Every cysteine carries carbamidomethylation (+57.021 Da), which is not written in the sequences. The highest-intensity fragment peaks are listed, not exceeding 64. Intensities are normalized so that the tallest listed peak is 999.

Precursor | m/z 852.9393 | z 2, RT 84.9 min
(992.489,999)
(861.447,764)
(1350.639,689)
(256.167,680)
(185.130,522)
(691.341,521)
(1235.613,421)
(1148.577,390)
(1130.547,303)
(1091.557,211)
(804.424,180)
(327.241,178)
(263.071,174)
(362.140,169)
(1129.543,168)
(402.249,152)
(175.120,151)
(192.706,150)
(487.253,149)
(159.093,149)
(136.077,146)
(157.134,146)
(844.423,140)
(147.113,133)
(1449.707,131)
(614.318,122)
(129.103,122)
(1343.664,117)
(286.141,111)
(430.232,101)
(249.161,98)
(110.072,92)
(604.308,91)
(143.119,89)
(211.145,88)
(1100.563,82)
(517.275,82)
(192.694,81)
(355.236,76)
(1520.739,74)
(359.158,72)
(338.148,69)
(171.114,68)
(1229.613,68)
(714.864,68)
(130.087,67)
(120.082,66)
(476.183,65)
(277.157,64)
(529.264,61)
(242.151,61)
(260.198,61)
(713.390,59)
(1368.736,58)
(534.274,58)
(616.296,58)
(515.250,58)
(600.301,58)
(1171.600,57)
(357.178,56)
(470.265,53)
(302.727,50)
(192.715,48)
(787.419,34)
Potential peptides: {"LAAVDSGVMGISSDQVR": "near certain, 99%"}
Modifications: none
Protein's organism: Homo sapiens
Peak labels:
- 143.119: internal AV-CO
- 157.134: a2
- 171.114: internal AV
- 175.120: y1
- 185.130: b2
- 242.151: internal AAV
- 256.167: b3
- 286.141: internal AVD
- 327.241: a4
- 355.236: b4
- 357.178: internal AAVD
- 359.158: internal VDSG
- 402.249: y3
- 470.265: b5
- 517.275: y4
- 604.308: y5
- 614.318: b7
- 691.341: y6
- 713.390: b8
- 804.424: y7
- 844.423: b9
- 861.447: y8
- 992.489: y9
- 1091.557: y10
- 1148.577: y11
- 1235.613: y12
- 1350.639: y13
- 1449.707: y14
- 1520.739: y15

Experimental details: The specimen is from Homo sapiens. Swab saliva lysed in SDC buffer, digested with trypsin/LysC, cleaned on SDB-RPS StageTips; optional basic reversed-phase fractionation into 8 fractions; 100-min gradient, EASY-nLC 1000, Q Exactive HF. Experimental condition: material: saliva; clinical group: healthy. Fragmentation technique: HCD.